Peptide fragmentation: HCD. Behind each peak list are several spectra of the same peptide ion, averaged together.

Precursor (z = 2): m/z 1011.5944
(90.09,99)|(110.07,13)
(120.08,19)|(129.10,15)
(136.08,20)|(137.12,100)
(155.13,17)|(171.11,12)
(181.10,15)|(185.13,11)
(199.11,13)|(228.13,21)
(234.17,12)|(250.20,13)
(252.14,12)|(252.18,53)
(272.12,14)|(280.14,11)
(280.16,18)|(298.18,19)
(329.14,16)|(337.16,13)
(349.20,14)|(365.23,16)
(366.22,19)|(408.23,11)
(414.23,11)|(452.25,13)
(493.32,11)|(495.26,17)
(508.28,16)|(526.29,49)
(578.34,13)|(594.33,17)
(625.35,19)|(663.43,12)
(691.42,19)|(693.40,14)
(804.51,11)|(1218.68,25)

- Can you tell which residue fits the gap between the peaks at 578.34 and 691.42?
  Between the peaks lies a gap of 113.08, matching leucine or isoleucine (L/I), for which the residue mass is 113.08.

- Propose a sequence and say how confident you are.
  LK(+8)DGVGLLPTVLDVVENPK(+8)
Confidence: very strong, 99%
Not ruled out: none in contention

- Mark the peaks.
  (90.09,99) ?|(110.07,13) ?
(120.08,19) ?|(129.10,15) ?
(136.08,20) ?|(137.12,100) y1-H2O
(155.13,17) y1|(171.11,12) ?
(181.10,15) ?|(185.13,11) ?
(199.11,13) ?|(228.13,21) ?
(234.17,12) y2-H2O|(250.20,13) b2
(252.14,12) ?|(252.18,53) y2
(272.12,14) int DGV|(280.14,11) ?
(280.16,18) int PTV-H2O|(298.18,19) int PTV
(329.14,16) int DGVG|(337.16,13) ?
(349.20,14) y3-NH3|(365.23,16) b3
(366.22,19) y3|(408.23,11) int K(+8)DGV
(414.23,11) ?|(452.25,13) ?
(493.32,11) ?|(495.26,17) y4
(508.28,16) ?|(526.29,49) int PTVLD
(578.34,13) b6|(594.33,17) y5
(625.35,19) int PTVLDV|(663.43,12) a7
(691.42,19) b7|(693.40,14) y6
(804.51,11) b8|(1218.68,25) y11

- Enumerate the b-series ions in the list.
  b2, b3, b6, b7 and b8.

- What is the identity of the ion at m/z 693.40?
  The ion y6 gives the peak at m/z 693.40; it corresponds to the last 6 residues (VVENPK), charge 1+.